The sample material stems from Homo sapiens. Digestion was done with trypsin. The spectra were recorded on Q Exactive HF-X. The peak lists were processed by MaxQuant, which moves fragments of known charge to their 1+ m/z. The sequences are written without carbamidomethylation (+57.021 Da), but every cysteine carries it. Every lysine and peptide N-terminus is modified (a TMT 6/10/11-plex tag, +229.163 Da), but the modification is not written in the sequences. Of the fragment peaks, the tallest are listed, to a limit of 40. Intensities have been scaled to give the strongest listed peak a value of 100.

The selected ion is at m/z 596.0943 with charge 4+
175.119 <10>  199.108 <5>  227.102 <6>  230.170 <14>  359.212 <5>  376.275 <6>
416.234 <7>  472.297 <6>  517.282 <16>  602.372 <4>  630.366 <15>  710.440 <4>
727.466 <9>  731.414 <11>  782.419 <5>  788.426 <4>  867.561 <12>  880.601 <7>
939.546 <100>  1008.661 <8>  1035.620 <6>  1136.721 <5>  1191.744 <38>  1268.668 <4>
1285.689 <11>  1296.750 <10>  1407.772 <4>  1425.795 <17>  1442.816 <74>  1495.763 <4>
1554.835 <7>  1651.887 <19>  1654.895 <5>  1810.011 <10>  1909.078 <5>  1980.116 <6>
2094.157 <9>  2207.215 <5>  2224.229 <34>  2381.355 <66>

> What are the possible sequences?
EIVRPDPKAESEVANLR, firm, 99%

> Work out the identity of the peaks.
175.119 -> y_1; 788.426 -> y_7; 1442.816 -> y_11; 1654.895 -> y_13; 359.212 -> b_1; 472.297 -> b_2; 727.466 -> b_4; 939.546 -> b_6; 1810.011 -> b_12; 1909.078 -> b_13; 1980.116 -> b_14; 2094.157 -> b_15; 1425.795 -> y_11-NH3; 710.440 -> b_4-NH3; 2381.355 -> precursor; 230.170 -> tag ion